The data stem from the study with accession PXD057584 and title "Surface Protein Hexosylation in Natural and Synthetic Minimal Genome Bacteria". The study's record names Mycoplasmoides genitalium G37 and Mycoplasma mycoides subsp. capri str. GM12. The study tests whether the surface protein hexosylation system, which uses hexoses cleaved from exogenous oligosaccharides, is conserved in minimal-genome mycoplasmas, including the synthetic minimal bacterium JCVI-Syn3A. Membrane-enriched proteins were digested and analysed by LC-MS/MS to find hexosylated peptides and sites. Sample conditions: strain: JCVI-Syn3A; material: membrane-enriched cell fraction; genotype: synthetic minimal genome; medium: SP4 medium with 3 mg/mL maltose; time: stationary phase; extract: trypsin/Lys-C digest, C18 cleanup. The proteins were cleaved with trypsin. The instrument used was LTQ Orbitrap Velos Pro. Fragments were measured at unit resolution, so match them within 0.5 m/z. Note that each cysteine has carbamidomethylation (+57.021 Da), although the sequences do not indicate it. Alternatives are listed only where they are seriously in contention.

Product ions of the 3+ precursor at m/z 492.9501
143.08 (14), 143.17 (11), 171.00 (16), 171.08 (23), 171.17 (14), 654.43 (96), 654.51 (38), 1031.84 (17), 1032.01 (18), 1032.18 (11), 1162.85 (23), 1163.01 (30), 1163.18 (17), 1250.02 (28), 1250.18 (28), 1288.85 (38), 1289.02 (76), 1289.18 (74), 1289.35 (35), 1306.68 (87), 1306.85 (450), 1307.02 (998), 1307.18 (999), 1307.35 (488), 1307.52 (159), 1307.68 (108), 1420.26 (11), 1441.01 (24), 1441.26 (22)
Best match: GIGSMGAIINRIFK (90%)
Modified residues: none | Chemical formula: C66H113N19O17S | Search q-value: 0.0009 | From protein: Large ribosomal subunit protein uL3 (rplC, Q6MSM6) | Position in protein: 140-153 | Neutral mass: 1475.828 Da
Marked peaks:
143.08 14 none
143.17 11 none
171.00 16 none
171.08 23 b2
171.17 14 none
654.43 96 none
654.51 38 none
1031.84 17 y9
1032.01 18 none
1032.18 11 none
1162.85 23 none
1163.01 30 y10
1163.18 17 none
1250.02 28 y11
1250.18 28 none
1288.85 38 none
1289.02 76 y12-H2O
1289.18 74 none
1289.35 35 none
1306.68 87 none
1306.85 450 none
1307.02 998 none
1307.18 999 y12
1307.35 488 none
1307.52 159 none
1307.68 108 none
1420.26 11 none
1441.01 24 none
1441.26 22 none